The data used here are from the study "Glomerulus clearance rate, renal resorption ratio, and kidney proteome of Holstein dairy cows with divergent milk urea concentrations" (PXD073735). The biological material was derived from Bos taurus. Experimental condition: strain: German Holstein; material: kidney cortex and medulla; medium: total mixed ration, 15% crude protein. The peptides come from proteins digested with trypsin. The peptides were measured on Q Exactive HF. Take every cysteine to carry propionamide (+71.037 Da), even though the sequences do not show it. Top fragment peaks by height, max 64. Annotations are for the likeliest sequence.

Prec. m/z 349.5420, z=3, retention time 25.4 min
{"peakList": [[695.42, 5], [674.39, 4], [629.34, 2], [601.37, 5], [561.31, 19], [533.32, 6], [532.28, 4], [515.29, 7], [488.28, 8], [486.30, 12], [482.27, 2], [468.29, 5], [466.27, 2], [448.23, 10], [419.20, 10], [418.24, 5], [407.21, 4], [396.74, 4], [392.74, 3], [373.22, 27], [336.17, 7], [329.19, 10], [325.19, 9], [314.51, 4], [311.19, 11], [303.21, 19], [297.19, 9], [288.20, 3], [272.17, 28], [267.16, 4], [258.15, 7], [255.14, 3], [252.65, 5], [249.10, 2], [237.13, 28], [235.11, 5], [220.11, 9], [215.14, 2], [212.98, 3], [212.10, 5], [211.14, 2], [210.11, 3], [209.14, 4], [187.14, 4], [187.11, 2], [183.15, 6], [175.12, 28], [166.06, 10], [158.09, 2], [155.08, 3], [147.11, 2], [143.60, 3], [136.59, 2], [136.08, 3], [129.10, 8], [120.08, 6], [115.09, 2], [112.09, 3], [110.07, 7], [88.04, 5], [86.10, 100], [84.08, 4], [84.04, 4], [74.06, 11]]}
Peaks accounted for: 175.12 y1 +R | 272.17 y2 +P | 136.59 y2^2 | 373.22 y3 +T | 187.11 y3^2 | 486.30 y4 +L | 237.13 b2 +VH | 448.23 b5 +PGG | 561.31 b6 +L | 158.09 y1-NH3 | 255.14 y2-NH3 | 468.29 y4-H2O | 695.42 y7-H2O | 396.74 y8-H2O^2 | 209.14 a2 | 533.32 a6 | 155.08 internal PG | 187.14 internal LT-CO | 212.10 internal PGG | 215.14 internal LT | 325.19 internal PGGL | 74.06 imm(T) | 86.10 imm(L/I) | 110.07 imm(H) | 112.09 imm(R-NH3)
Shortlist:
1. VHPGGLLTPR | 0.99
PTMs: none
Chemical formula: C47H79N15O12
Calculated mass: 1045.6033 Da
Mass error: +0.9 ppm
Explained intensity: 61%
Backbone bonds with an ion: 6 of 9
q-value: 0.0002
Residues the ladder does not order: V1-H2, P3-G5